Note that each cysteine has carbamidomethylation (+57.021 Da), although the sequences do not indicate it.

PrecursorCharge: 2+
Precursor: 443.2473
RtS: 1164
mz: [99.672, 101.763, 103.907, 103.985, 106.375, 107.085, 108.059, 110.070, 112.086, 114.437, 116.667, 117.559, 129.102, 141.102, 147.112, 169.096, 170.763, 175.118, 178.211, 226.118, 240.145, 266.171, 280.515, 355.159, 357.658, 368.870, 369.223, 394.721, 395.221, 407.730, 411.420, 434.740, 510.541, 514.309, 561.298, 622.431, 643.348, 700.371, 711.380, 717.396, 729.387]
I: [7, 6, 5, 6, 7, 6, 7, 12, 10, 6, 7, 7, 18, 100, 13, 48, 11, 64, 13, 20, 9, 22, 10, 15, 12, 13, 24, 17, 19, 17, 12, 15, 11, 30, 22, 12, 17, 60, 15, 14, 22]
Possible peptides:
* [Delta:H(2)C(2)]-AAGESIRR - 85%
* other - 15%
Calculated monoisotopic mass: 884.4828 Da
Error: -3.1 ppm
Explained intensity: 57%
Backbone bonds with an ion: 5 of 7
Protein: Acriflavin resistance protein (Fjoh_1268, A5FKH7)
Position in protein: 945-952
Protein's organism: Flavobacterium johnsoniae
Precursor neutral mass: 884.480 Da
Residues whose order the peaks leave open: S5-R7
Identified fragments:
a2	141.102
y1	175.118
y6-NH3	700.371
b2	169.096
y4-NH3	514.309
y4 2+	266.171
b3	226.118
y7 2+	394.721
y5-NH3	643.348
b7	711.380
b4	355.159
y6	717.396
R-NH3 immonium	112.086

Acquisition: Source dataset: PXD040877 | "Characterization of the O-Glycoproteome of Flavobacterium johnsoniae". This one is from Flavobacterium johnsoniae UW101. The sample: strain: UW101; extract: SDS-PAGE gel bands, trypsin digest. The peptides come from proteins digested with trypsin. What were the spectra measured on? Orbitrap Fusion Lumos.